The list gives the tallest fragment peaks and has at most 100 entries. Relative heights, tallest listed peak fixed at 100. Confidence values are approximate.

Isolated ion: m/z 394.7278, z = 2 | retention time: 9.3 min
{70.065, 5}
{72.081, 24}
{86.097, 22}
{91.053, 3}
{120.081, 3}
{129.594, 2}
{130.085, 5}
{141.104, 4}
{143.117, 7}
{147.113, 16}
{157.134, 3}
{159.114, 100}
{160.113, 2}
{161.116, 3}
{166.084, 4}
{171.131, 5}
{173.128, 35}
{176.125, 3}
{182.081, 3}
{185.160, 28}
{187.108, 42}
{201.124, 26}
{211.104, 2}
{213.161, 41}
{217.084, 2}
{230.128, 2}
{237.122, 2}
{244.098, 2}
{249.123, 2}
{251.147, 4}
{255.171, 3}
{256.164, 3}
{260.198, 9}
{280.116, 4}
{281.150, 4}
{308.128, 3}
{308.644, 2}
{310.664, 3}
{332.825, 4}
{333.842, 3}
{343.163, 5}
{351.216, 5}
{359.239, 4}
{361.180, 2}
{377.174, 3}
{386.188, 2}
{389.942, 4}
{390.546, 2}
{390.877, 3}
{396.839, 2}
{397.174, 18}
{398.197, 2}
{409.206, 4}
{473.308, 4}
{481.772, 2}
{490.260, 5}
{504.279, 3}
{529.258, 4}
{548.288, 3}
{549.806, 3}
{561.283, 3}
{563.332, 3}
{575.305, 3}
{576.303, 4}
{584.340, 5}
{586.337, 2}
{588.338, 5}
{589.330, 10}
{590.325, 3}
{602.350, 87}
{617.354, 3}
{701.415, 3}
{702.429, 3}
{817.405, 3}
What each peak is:
72.081 Imm-V
86.097 Imm-L/I
130.085 y1-NH3
147.113 y1
159.114 a2
187.108 b2
213.161 int. VL
260.198 y2
343.163 int. VEN
351.216 y6++
473.308 y4
529.258 b5
584.340 y5-H2O
602.350 y5
701.415 y6
Peptide: SVENVLK
Posterior probability: 0.98
Alternative assignments: none close
Modified residues: none
Theoretical neutral mass: 787.4440 Da
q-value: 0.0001
Protein match: Glutamine synthetase (glnA, G4T2S0)
Residues: 2-8
Taxon: Methylotuvimicrobium alcaliphilum
Precursor neutral mass: 787.441 Da

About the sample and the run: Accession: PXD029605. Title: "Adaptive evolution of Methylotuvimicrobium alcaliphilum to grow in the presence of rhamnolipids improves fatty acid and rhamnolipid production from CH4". Sample: Methylotuvimicrobium alcaliphilum 20Z. Experimental condition: material: cells; medium: Pi medium with methane. Digestion of the proteins employed trypsin. Mass spectrometer: 6550 iFunnel Q-TOF LC/MS.